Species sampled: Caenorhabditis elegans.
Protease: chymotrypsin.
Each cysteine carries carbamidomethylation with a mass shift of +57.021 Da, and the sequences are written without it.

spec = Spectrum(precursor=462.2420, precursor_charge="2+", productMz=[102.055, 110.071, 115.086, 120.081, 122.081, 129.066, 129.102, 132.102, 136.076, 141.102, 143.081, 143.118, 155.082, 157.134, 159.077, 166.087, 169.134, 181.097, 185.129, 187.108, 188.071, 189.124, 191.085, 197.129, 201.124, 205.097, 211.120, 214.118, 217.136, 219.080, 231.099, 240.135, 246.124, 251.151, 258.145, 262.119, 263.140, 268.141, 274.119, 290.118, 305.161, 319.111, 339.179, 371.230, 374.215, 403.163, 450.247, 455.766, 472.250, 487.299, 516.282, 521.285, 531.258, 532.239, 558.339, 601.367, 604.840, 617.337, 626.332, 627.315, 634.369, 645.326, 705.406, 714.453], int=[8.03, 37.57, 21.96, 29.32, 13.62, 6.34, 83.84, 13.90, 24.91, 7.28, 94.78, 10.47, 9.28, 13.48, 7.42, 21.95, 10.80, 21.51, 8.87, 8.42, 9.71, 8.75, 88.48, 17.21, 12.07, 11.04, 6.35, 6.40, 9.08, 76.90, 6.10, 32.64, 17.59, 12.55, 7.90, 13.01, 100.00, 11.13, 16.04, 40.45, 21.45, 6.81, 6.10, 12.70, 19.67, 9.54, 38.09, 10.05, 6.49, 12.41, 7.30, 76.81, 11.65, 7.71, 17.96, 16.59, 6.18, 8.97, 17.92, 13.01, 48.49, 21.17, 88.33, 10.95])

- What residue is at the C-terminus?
  It is phenylalanine (F).

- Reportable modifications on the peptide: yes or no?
  No.

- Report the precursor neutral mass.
  922.469 Da, calculated as (m/z − 1.00728) × 2.

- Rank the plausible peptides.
  SMALAGARF (99%)

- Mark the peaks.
  191.085 -> a2; 705.406 -> y7; 219.080 -> b2; 521.285 -> y5; 634.369 -> y6; 290.118 -> b3; 450.247 -> y4; 120.081 -> imm. F; 166.087 -> y1; 305.161 -> y2-NH3; 262.119 -> a3; 531.258 -> b6; 617.337 -> y6-NH3

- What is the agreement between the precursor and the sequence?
  That is an error of 0.0 ppm, since the calculated m/z is 462.2420.

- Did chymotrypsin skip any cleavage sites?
  Missed cleavage count: 1; located after L4.

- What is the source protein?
  Malate dehydrogenase, mitochondrial (mdh-2, O02640), residues 254 to 262.